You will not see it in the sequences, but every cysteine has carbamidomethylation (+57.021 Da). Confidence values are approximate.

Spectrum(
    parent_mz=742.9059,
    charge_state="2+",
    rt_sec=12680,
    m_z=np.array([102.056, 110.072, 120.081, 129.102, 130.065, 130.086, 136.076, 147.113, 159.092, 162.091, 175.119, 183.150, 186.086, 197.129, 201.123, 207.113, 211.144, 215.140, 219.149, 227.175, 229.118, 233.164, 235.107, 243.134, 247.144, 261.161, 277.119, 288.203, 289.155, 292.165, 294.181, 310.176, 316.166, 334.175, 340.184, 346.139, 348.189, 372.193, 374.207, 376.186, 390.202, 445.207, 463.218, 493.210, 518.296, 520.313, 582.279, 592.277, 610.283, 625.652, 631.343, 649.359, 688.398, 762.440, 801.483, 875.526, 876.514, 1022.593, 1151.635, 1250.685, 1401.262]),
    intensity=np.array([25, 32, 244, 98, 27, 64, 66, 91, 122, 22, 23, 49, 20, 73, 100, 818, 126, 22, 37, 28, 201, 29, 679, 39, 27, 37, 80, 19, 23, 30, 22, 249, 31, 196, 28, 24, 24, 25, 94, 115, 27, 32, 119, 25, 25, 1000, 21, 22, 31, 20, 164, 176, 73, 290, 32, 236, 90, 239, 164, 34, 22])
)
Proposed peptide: unknown
Precursor neutral mass: 1483.797 Da

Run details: Peptides were produced with trypsin as the protease. The instrument in this experiment was Q Exactive.